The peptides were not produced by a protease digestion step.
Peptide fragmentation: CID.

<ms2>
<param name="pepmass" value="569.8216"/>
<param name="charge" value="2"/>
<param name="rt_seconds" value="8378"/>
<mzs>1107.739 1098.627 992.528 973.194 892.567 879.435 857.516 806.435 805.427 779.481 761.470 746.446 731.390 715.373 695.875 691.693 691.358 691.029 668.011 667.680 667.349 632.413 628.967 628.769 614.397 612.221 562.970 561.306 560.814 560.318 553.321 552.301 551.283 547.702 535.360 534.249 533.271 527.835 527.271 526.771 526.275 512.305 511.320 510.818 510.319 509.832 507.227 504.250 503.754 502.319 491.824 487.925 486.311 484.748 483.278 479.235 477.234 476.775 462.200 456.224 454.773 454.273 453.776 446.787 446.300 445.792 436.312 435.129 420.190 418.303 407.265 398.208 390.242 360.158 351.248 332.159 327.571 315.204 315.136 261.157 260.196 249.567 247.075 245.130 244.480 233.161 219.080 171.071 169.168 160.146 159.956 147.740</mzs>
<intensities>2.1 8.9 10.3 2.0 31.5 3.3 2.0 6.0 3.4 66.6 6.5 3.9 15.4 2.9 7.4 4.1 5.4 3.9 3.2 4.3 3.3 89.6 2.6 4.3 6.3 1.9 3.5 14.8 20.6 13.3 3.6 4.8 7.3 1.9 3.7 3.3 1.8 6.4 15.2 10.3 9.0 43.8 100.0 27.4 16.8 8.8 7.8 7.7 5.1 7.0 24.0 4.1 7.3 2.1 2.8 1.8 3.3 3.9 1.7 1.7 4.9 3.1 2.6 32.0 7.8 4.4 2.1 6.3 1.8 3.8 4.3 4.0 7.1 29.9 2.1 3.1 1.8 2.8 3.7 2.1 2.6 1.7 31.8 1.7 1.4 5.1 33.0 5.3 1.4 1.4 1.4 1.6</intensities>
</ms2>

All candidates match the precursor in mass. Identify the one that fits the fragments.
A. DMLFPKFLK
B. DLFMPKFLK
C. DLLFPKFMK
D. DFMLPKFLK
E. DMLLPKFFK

Candidate A: DMLFPKFLK. Matched b and y ions stand at 14 for A, 8 for B, 3 for C, 8 for D and 8 for E.

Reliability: very high, 99%
Ions assigned:
mz,ion
219.08,a2
245.13,internal ML
247.08,b2
260.20,y2
261.16,internal LF
332.16,a3
360.16,b3
390.24,y6^2
407.27,y3
446.79,y7^2
479.24,a4
486.31,internal LFPK
507.23,b4
512.31,y8^2
535.36,y4
560.81,prec-H2O^2
561.31,prec-NH3^2
632.41,y5
779.48,y6
879.44,b7
892.57,y7
992.53,b8